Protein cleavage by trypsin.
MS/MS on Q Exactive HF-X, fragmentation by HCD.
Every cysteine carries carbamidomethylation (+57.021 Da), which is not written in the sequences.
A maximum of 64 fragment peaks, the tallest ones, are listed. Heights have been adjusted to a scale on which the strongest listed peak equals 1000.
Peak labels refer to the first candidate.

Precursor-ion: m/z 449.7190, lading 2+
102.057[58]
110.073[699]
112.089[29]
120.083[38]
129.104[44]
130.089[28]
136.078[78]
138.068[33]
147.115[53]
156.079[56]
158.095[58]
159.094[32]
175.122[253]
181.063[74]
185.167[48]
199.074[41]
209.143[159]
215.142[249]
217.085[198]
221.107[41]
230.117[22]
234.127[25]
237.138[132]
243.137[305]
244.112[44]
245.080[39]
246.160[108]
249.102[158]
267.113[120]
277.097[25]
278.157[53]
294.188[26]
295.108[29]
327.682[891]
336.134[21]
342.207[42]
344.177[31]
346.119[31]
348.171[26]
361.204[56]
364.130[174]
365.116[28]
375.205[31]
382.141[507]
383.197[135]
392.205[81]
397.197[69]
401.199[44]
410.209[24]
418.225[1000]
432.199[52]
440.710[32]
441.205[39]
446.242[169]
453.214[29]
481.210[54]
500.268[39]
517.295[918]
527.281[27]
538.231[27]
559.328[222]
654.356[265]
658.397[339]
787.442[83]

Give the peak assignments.
102.057: E immonium | 110.073: H immonium | 112.089: R-NH3 immonium | 158.095: y1-NH3 | 159.094: W immonium | 175.122: y1 | 209.143: internal-HV-CO | 217.085: a2 | 237.138: internal-HV | 244.112: internal-GW | 245.080: b2 | 249.102: internal-EH-H2O | 267.113: internal-EH | 327.682: y5++ | 344.177: y2-NH3 | 361.204: y2 | 364.130: b3-H2O | 382.141: b3 | 383.197: y6-H2O++ | 392.205: y6++ | 401.199: y3-NH3 | 418.225: y3 | 440.710: prec-H2O++ | 441.205: prec-NH3++ | 453.214: a4 | 481.210: b4 | 500.268: y4-NH3 | 517.295: y4 | 538.231: b5 | 654.356: y5

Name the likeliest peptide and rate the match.
DEHVGWR [0.99]

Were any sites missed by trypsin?
The peptide contains none.

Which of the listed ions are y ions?
y1, y2, y3, y4, y5 and y6.